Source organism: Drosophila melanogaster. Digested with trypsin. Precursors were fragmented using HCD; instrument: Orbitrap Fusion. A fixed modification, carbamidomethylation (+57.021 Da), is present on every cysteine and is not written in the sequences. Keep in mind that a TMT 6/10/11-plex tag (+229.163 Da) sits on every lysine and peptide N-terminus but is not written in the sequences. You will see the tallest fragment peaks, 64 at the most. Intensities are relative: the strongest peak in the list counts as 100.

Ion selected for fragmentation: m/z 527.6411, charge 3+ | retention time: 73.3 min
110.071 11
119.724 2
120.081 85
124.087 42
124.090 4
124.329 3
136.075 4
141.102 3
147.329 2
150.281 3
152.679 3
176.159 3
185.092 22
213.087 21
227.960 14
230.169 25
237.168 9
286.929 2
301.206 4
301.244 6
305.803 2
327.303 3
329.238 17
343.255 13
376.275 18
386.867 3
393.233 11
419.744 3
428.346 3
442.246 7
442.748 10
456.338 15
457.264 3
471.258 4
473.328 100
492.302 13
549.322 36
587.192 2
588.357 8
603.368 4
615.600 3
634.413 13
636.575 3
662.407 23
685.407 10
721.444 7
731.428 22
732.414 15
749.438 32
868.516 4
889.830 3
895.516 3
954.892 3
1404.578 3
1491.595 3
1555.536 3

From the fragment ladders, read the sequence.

The precursor ion at m/z 527.6411 carries charge 3+, so its neutral mass is 1579.901 Da.

y series, C-terminal residue first, counted from water plus a proton (19.018):
y1 376.275: +357.257 = K(+229.16)
y2 473.328: +97.053 = P
y3 588.357: +115.029 = D
y4 685.407: +97.050 = P
Delta (MH+ - last y): 895.50 = an open gap

b fragments, read from the N-terminus, starting with one proton (1.007):
b1 329.238: +328.231 = V with the terminal +229.16
b2 492.302: +163.064 = Y
b3 549.322: +57.020 = G
b4 662.407: +113.085 = L/I
b5 749.438: +87.031 = S

The complement of y 685.407 lies 147.07 from b 749.438: F

The spectrum is assigned to VYGISFPDPK, calculated mass 1579.902 Da. The mass differences alone cannot distinguish L from I.

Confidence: 99%
Marked peaks: 473.328 is y2 | 120.081 is Imm-F | 549.322 is b3 | 749.438 is b5 | 230.169 is cleaved tag | 662.407 is b4 | 731.428 is b5-H2O | 185.092 is internal PD-CO | 213.087 is internal PD | 376.275 is y1 | 329.238 is b1 | 492.302 is b2 | 634.413 is a4 | 685.407 is y4 | 237.168 is y2^2 | 588.357 is y3 | 721.444 is a5 | 301.244 is a1 | 136.075 is Imm-Y